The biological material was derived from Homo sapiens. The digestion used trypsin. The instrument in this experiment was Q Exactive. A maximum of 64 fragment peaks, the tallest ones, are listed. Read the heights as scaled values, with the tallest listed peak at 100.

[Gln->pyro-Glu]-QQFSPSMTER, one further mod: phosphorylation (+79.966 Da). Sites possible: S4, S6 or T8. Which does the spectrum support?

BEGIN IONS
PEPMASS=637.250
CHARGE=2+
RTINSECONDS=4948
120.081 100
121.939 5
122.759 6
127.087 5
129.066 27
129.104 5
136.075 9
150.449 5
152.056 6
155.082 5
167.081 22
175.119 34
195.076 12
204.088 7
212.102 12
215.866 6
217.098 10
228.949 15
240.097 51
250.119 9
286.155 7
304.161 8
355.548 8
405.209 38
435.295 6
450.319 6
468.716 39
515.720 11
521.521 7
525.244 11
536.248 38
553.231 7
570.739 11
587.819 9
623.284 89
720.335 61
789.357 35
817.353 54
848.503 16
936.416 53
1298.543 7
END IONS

S4 fits y5 at 623.284 and y6 at 720.335; the alternative, S6, fails to. Placement on S4 fits y4 at 536.248, y5 at 623.284 and y6 at 720.335; placement on T8 does not. The site of modification is S4; the peptide is [Gln->pyro-Glu]-QQFS[Phospho]PSMTER.

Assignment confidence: 99%
Identified fragments:
mz,ion
120.081,immonium F
175.119,y1
212.102,a2
240.097,b2
304.161,y2
405.209,y3
468.716,y8-98^2
536.248,y4
623.284,y5
720.335,y6
789.357,y7-98
936.416,y8-98